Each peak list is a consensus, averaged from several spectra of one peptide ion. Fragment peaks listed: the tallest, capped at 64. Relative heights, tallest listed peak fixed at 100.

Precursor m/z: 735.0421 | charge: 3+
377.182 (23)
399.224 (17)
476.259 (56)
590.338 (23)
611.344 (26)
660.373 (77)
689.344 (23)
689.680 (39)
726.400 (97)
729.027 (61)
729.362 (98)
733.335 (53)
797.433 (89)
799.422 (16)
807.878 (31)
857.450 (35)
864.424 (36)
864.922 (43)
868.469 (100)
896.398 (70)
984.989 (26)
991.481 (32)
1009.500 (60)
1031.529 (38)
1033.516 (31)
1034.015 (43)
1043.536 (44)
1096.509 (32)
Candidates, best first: {"HPAAVLAYADYYAAHLAVMR": "confident"}
PTMs: none | Chemical formula: C102H151N27O26S | Calculated mass: 2202.1044 Da | Order taken from the database: L6-A7, Y8-D10, A17-R20
Explained peaks: b4 = 377.182; y7^2 = 399.224; b5 = 476.259; b7 = 660.373; y19^3 = 689.344; y19^3+i = 689.680; y6 = 726.400; parent-H2O^3 = 729.027; parent-NH3^3 = 729.362; y7 = 797.433; b15^2 = 807.878; b16^2 = 864.424; b16^2+i = 864.922; y8 = 868.469; y18^2 = 984.989; b10-H2O = 991.481; b10 = 1009.500; y9 = 1031.529; y19^2 = 1033.516; y19^2+i = 1034.015

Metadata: Organism(s): Zea mays. The fragmentation method was CID.